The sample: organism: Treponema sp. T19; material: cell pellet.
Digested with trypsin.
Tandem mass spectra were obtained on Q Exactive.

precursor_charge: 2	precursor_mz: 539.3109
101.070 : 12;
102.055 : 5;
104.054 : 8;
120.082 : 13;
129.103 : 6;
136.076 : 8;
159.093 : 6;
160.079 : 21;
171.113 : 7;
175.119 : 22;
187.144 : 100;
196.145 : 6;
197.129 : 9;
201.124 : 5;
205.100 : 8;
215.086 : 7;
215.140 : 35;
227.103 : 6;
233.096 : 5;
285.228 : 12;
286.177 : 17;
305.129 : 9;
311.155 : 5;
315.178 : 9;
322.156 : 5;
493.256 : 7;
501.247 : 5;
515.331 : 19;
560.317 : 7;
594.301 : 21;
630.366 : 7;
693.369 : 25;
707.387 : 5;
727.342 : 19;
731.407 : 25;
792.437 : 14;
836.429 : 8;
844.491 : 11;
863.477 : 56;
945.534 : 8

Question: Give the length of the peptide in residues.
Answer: Its length is 10 residues.

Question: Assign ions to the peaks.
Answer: 175.119 (y1 +R), 493.256 (y4 +FGN), 594.301 (y5 +T), 693.369 (y6 +V), 792.437 (y7 +V), 863.477 (y8 +A), 215.140 (b2 +TI), 286.177 (b3 +A), 197.129 (b2-H2O), 187.144 (a2), 171.113 (AV internal), 201.124 (VT internal), 120.082 (F immonium)

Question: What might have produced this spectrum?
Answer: TIAVVTFGNR, probability 99%
Looks chimeric with: MTITDVQIR/2 at m/z 538.80, with 233.096 (b2), 515.331 (y4), 731.407 (y6), 844.491 (y7), 945.534 (y8)